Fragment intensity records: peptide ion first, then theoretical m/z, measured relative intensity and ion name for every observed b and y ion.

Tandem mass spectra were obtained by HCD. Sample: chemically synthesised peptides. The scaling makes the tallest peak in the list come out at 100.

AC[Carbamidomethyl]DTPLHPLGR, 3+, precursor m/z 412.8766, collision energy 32
175.119	7	y1+
221.642	8	y4++
232.075	8	b2+
232.140	4	y2+
290.172	26	y5++
345.224	7	y3+
346.714	2	y6++
395.240	27	y7++
442.277	100	y4+
445.764	8	y8++
448.150	1	b4+
503.277	4	y9++
579.336	32	y5+
583.293	2	y10++
692.420	10	y6+
789.473	25	y7+
890.521	2	y8+

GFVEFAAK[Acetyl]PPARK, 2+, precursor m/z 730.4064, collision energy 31
147.113	2	y1+
205.097	21	b2+
303.214	2	y2+
304.166	18	b3+
433.208	9	b4+
440.772	3	y8++
471.304	4	y4+
514.306	6	y9++
568.357	100	y5+
578.827	4	y10++
580.277	3	b5+
628.362	5	y11++
651.314	6	b6+
722.351	5	b7+
738.462	24	y6+
809.499	44	y7+
880.536	49	y8+
892.456	4	b8+
1027.605	42	y9+
1156.647	31	y10+
1255.716	5	y11+

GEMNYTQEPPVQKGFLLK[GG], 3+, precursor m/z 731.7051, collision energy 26
187.071	22	b2+
261.156	54	y1+
318.112	7	b3+
374.240	25	y2+
432.155	8	b4+
474.287	1	y7++
487.324	7	y3+
572.348	5	y9++
595.218	12	b5+
620.874	100	y10++
634.392	1	y4+
685.396	5	y11++
691.414	5	y5+
696.266	3	b6+
749.425	6	y12++
799.949	24	y13++
819.509	6	y6+
824.324	1	b7+
881.480	14	y14++
910.438	2	b16++
938.502	12	y15++
947.567	5	y7+
953.367	5	b8+
966.980	2	b17++
1004.022	7	y16++
1046.636	2	y8+
1143.688	7	y9+
1240.741	32	y10+
1369.784	3	y11+

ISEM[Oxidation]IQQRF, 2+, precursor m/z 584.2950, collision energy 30
166.086	4	y1+
201.123	34	b2+
322.187	34	y2+
330.166	11	b3+
346.198	2	y5++
419.716	13	y6++
450.246	51	y3+
477.201	32	b4+
484.237	12	y7++
501.755	9	b8++
527.753	21	y8++
578.305	100	y4+
590.285	7	b5+
691.389	70	y5+
718.344	3	b6+
838.424	52	y6+
967.467	47	y7+
1054.499	80	y8+

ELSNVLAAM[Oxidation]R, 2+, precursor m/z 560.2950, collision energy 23
175.119	3	y1+
243.134	14	b2+
322.154	6	y2+
330.166	3	b3+
393.191	25	y3+
395.716	2	y7++
439.232	9	y8++
444.209	5	b4+
464.229	59	y4+
495.774	2	y9++
543.277	27	b5+
577.313	100	y5+
656.361	6	b6+
676.381	14	y6+
727.398	2	b7+
790.424	10	y7+
877.456	31	y8+

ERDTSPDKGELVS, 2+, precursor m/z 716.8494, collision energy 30
106.050	3	y1+
205.118	7	y2+
286.151	6	b2+
318.202	2	y3+
401.178	9	b3+
465.220	4	b8++
493.731	9	b9++
502.226	12	b4+
558.252	84	b10++
589.258	71	b5+
614.794	88	b11++
632.361	7	y6+
652.328	10	y12++
664.328	100	b12++
686.310	3	b6+
801.337	44	b7+
844.441	6	y8+
929.432	27	b8+
986.454	4	b9+
1032.521	2	y10+
1115.496	15	b10+
1147.548	2	y11+
1228.580	5	b11+

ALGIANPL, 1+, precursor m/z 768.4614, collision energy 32
185.128	10	b2+
229.155	100	y2+
242.150	44	b3+
343.198	24	y3+
355.234	20	b4+
414.235	2	y4+
426.271	13	b5+
540.314	14	b6+
584.340	1	y6+
637.367	3	b7+

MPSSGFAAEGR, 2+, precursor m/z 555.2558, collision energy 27
175.119	5	y1+
229.101	12	b2+
232.140	7	y2+
316.133	8	b3+
361.183	2	y3+
403.165	3	b4+
432.220	8	y4+
441.209	2	y9++
489.736	100	y10++
503.257	14	y5+
650.326	9	y6+
707.347	18	y7+
794.379	22	y8+
881.411	43	y9+
978.464	28	y10+

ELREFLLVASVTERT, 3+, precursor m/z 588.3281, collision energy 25
120.066	3	y1+
276.167	5	y2+
303.166	5	y5++
338.177	2	b5++
346.682	5	y6++
382.201	12	y7++
394.719	11	b6++
399.235	3	b3+
405.209	20	y3+
431.735	8	y8++
451.261	35	b7++
500.795	53	b8++
506.257	100	y4+
536.313	23	b9++
579.830	10	b10++
605.325	38	y5+
675.346	8	b5+
679.888	6	b12++
692.357	99	y6+
763.394	97	y7+
788.430	44	b6+
822.459	8	b14++
862.463	24	y8+
901.514	96	b7+
975.547	3	y9+
1000.583	29	b8+
1071.620	8	b9+
1158.652	4	b10+

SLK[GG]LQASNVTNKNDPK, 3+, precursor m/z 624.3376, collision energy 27
147.113	7	y1+
201.123	7	b2+
244.166	100	y2+
408.714	1	y7++
443.261	33	b3+
473.235	2	y4+
515.270	1	y9++
556.345	9	b4+
558.786	4	y10++
594.304	7	y11++
601.330	3	y5+
658.334	18	y12++
684.404	3	b5+
699.889	1	b12++
714.876	45	y13++
715.373	31	y6+
755.441	3	b6+
814.424	25	b14++
816.421	10	y7+
835.945	30	y14++
915.489	5	y8+
956.516	4	b8+
1029.532	2	y9+
1116.564	3	y10+
1156.632	1	b10+
1187.601	4	y11+

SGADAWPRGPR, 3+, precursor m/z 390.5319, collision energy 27
145.061	26	b2+
175.119	4	y1+
216.098	4	b3+
291.677	8	y5++
329.193	2	y3+
331.125	1	b4+
384.717	10	y6++
420.235	76	y7++
477.749	75	y8++
513.267	83	y9++
541.778	100	y10++
582.347	4	y5+

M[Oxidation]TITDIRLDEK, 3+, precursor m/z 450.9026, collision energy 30
147.113	40	y1+
249.090	14	b2+
276.155	61	y2+
362.174	6	b3+
387.229	100	y6++
444.743	15	y7++
495.267	62	y8++
504.266	3	y4+
551.809	32	y9++
602.333	10	y10++
660.367	7	y5+
773.452	10	y6+
888.479	7	y7+
989.526	11	y8+

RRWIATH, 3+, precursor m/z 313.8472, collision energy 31
156.077	100	y1+
157.108	12	b2++
250.148	14	b3++
257.124	13	y2+
306.690	12	b4++
313.210	5	b2+
328.162	15	y3+
342.209	20	b5++
392.732	16	b6++
441.246	6	y4+
612.373	3	b4+
683.410	4	b5+

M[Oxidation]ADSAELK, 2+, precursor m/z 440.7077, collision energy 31
147.113	88	y1+
219.080	26	b2+
260.197	100	y2+
334.107	7	b3+
389.239	21	y3+
460.277	20	y4+
547.309	51	y5+
621.218	2	b6+
662.336	69	y6+
733.373	40	y7+